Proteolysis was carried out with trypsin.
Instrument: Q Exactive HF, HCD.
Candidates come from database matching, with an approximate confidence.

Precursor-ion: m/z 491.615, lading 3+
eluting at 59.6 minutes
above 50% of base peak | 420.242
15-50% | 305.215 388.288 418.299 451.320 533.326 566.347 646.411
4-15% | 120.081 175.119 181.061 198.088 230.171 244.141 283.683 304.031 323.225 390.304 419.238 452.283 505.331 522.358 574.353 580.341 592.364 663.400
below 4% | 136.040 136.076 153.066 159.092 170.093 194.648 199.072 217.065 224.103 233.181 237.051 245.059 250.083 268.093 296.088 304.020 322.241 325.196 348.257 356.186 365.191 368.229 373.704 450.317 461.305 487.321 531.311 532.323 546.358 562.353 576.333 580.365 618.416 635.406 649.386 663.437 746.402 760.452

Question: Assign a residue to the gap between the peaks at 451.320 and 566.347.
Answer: It works out to 115.027, which fits aspartate (D) (residue mass 115.027).

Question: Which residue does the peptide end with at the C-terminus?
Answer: K (lysine).

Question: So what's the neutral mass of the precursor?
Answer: The neutral mass is 1471.823 Da, from (m/z − 1.00728) × 3.

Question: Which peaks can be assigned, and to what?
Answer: 451.320 y1 +K[TMTpro]; 566.347 y2 +D; 420.242 b1 +[TMTpro]-D; 533.326 b2 +I; 646.411 b3 +L; 760.452 b4 +N; 649.386 y3-CH4SO; 505.331 a2; 618.416 a3; 305.215 intact tag

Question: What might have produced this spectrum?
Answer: [TMTpro]-DILNM[Oxidation]DK[TMTpro] (confidence 0.99)

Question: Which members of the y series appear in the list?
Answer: y1 and y2.

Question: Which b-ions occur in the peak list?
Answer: b1, b2, b3 and b4.

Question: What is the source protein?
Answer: Carbamoyl-phosphate synthase [ammonia], mitochondrial (Cps1, P07756), residues 883 to 889.